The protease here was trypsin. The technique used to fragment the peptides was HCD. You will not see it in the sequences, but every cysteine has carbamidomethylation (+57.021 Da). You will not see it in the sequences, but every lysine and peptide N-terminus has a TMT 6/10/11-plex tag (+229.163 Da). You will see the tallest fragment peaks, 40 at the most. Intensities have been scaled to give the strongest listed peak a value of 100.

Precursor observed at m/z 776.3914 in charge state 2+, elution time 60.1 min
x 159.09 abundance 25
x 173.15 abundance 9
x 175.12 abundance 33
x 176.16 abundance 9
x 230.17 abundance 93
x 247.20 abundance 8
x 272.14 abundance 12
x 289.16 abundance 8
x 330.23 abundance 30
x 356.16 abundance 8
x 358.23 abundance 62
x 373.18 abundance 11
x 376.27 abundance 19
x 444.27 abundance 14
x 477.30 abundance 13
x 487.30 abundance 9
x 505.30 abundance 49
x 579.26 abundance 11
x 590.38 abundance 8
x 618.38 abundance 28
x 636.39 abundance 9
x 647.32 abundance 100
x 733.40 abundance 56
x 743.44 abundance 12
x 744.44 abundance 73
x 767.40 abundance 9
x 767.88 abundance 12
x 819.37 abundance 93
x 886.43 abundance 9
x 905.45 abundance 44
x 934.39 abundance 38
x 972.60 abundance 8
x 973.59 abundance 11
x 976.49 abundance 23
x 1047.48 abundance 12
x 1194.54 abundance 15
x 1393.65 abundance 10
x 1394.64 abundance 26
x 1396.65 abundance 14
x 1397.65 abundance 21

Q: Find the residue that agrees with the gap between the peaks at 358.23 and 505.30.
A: The gap comes to 147.07. The residue that fits is phenylalanine (F), residue mass 147.07.

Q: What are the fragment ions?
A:
175.12 y1
289.16 y2
647.32 y5
819.37 y7
934.39 y8
1047.48 y9
1194.54 y10
358.23 b1
505.30 b2
618.38 b3
733.40 b4
905.45 b6
976.49 b7
272.14 y2-NH3
373.18 y3-NH3
330.23 a1
477.30 a2
590.38 a3
767.88 precursor-NH3++
159.09 Imm-W
230.17 intact tag

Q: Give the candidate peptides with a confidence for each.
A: QFLDGDAWTNR, probability 99%

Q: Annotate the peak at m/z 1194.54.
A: m/z 1194.54: y10, the last 10 residues (FLDGDAWTNR), charge 1+.